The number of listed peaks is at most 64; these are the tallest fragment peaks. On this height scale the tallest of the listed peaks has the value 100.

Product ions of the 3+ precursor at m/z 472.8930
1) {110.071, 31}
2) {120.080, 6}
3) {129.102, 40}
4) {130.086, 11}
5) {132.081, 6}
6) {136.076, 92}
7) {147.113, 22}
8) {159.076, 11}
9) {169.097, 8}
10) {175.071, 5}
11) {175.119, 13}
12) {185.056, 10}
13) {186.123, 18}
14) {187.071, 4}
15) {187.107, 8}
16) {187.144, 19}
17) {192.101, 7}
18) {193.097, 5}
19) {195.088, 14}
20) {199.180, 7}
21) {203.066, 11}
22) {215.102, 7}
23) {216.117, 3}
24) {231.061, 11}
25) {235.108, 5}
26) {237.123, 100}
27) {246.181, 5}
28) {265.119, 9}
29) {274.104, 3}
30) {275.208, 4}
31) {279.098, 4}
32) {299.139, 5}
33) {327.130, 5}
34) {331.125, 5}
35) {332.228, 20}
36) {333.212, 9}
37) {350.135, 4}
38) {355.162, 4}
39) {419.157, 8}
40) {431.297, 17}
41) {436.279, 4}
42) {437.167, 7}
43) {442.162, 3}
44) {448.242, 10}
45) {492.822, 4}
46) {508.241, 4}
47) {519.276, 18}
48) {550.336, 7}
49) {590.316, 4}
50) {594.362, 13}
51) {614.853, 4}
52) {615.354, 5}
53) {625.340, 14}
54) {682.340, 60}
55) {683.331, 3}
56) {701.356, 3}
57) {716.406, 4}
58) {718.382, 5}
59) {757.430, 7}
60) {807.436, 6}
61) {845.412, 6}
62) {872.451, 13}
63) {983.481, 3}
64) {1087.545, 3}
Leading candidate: VDDSQDYYVGKK - firm, 99%
Mods: none; Monoisotopic mass: 1415.6569 Da; Matched intensity: 34%; Backbone bonds with an ion: 9 of 11; Protein's organism: Homo sapiens; Peptide ends: one end was not made by the enzyme
Fragment ions: 129.102 = y1-H2O, 130.086 = y1-NH3, 136.076 = imm. Y, 147.113 = y1, 187.107 = a2, 215.102 = b2, 275.208 = y2, 331.125 = internal DSQ, 332.228 = y3, 431.297 = y4, 442.162 = internal DYY, 594.362 = y5, 757.430 = y6, 872.451 = y7, 983.481 = y8-NH3, 1087.545 = y9

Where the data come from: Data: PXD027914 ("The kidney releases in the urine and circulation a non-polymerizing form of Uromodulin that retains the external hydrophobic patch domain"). The sample was prepared from Homo sapiens. The study asks whether a non-polymerizing form of uromodulin that keeps the external hydrophobic patch (THP+EHP) exists in urine and serum. Uromodulin was immunoprecipitated from human urine (after removing polymerizing THP) or from serum and digested with trypsin or chymotrypsin to map its C terminus by LC-MS/MS with different fragmentation modes. Experimental condition: material: urine; method: Orbitrap Exploris 480, FAIMS 3 compensation voltages, 180 min gradient. The peptides come from proteins digested with trypsin. Fragmented using HCD.